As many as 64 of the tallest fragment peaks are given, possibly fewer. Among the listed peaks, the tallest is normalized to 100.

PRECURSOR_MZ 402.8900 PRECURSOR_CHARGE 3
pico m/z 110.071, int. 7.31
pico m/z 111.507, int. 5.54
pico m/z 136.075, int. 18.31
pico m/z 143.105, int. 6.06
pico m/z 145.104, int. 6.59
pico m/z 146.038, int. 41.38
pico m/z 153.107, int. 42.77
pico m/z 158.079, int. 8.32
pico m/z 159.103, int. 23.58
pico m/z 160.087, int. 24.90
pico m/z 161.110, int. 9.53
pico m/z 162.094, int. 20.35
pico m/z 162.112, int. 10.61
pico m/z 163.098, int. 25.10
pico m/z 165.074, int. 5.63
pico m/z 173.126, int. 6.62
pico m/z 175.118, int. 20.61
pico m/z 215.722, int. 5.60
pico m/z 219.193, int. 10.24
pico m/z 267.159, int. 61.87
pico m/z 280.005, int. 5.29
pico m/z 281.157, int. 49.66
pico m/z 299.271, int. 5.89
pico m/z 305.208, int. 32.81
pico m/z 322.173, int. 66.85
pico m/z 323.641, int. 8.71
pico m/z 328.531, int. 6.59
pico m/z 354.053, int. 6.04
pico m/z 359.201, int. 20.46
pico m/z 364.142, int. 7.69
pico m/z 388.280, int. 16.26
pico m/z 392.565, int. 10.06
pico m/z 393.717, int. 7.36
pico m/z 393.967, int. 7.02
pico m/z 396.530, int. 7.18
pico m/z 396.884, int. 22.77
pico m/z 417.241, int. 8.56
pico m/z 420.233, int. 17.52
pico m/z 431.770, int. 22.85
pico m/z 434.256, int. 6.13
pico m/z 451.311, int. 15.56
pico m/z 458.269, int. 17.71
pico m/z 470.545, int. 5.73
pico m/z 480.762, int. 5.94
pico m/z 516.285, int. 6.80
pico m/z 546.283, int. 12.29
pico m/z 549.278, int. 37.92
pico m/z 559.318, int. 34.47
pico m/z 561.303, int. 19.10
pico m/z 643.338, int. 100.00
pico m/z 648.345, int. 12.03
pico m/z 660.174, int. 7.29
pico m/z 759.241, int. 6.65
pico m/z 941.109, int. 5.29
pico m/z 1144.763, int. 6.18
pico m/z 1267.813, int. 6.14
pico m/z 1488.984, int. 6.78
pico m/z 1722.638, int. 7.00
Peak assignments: 175.118 y1, 305.208 tag ion, 359.201 y3, 396.884 precursor-H2O³⁺, 420.233 b1, 458.269 y4, 549.278 b2, 559.318 y5, 648.345 b3
Possible peptides:
  [iTRAQ8plex]-DEVTVSPR, probability 99%
PTMs: an iTRAQ 8-plex tag on the N-terminus | Precursor error: -6.4 ppm | Backbone bonds with an ion: 6 of 7 | Observed mass: 1205.648 Da | Order not shown by the fragments: S6-P7

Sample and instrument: The specimen is from Phaeodactylum tricornutum. Recorded for this sample: material: cells. Protease: trypsin. Acquired on LTQ Orbitrap Velos.